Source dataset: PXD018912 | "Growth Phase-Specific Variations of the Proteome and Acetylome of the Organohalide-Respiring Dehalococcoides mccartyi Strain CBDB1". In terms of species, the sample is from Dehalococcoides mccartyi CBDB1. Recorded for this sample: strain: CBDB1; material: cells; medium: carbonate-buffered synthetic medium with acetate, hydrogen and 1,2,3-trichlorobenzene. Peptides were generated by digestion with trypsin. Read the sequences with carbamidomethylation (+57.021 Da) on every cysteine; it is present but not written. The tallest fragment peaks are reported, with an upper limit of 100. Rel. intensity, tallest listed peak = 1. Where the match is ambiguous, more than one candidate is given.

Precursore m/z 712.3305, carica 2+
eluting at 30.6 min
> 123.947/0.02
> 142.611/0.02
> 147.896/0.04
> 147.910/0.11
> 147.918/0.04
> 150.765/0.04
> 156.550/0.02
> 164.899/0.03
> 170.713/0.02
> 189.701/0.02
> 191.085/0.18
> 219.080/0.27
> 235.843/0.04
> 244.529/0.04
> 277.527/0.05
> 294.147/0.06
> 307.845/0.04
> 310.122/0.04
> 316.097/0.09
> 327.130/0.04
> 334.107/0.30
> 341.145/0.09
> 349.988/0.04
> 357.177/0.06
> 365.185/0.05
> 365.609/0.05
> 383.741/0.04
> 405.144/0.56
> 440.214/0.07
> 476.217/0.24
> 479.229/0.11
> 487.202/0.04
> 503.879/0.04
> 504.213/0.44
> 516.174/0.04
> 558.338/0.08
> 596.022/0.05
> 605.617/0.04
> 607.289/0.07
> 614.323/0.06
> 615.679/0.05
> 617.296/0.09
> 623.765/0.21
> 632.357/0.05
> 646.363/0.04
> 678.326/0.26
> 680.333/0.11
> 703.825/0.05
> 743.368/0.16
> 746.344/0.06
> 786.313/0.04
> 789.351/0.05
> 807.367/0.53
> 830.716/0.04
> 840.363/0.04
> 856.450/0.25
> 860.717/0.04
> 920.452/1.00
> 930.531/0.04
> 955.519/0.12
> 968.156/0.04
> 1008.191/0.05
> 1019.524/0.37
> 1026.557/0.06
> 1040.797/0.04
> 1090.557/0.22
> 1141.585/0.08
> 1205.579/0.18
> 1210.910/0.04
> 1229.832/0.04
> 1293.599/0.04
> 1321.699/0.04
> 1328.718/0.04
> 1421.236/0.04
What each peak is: y2 (294.147); y3 (365.185); y4 (479.229); y5 (607.289); y6 (678.326); y7 (807.367); y8 (920.452); y9 (1019.524); y10 (1090.557); y11 (1205.579); b2 (219.080); b3 (334.107); b4 (405.144); b5 (504.213); b6 (617.296); b7 (746.344); y6-CH4SO (614.323); y7-CH4SO (743.368); y7-H2O (789.351); y8-CH4SO (856.450); y9-CH4SO (955.519); y10-CH4SO (1026.557); y11-CH4SO (1141.585); b3-H2O (316.097); b4-CH4SO (341.145); b5-CH4SO (440.214); a2 (191.085); a5 (476.217); parent-CH4SO 2+ (680.333); parent-NH3 2+ (703.825); int ADAV (357.177)
Peptide candidates:
- M[Oxidation]ADAVIEAQNAM[Oxidation]K, probability 99%
Mods: oxidation on M1 and oxidation on M12 | Molecular formula: C57H98N16O22S2 | Calculated mass: 1422.6483 Da | Precursor error: -1.3 ppm | Explained intensity: 76% | Bond coverage: 10 of 12 | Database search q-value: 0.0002 | Taxon: Dehalococcoides mccartyi | Order not shown by the fragments: M1-A2, M12-K13